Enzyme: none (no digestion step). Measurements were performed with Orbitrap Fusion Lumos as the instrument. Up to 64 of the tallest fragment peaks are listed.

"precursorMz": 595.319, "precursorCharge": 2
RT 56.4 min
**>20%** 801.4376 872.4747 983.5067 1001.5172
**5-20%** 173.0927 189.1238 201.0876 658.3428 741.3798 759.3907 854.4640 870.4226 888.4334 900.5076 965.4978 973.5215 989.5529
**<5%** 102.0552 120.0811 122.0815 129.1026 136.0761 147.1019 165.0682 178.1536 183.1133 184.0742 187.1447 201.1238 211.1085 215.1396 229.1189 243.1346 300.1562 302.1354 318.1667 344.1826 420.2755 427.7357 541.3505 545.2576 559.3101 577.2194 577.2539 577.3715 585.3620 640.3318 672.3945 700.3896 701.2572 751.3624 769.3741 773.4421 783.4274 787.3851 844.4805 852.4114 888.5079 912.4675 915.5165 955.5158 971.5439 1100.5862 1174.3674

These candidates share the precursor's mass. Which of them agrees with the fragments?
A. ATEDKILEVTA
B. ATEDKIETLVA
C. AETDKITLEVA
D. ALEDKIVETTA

Option: C; peptide: AETDKITLEVA.

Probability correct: 0.99
Annotation: 189.1238 -> y2, 318.1667 -> y3, 888.5079 -> y8, 989.5529 -> y9, 201.0876 -> b2, 302.1354 -> b3, 545.2576 -> b5, 658.3428 -> b6, 759.3907 -> b7, 872.4747 -> b8, 1001.5172 -> b9, 1100.5862 -> b10, 300.1562 -> y3-H2O, 971.5439 -> y9-H2O, 640.3318 -> b6-H2O, 741.3798 -> b7-H2O, 854.4640 -> b8-H2O, 427.7357 -> b8-H2O++, 983.5067 -> b9-H2O, 173.0927 -> a2, 844.4805 -> a8, 973.5215 -> a9, 187.1447 -> int(IT-CO), 201.1238 -> int(EV-CO), 211.1085 -> int(EV-H2O), 215.1396 -> int(IT), 229.1189 -> int(EV), 243.1346 -> int(LE), 344.1826 -> int(TLE), 102.0552 -> E immonium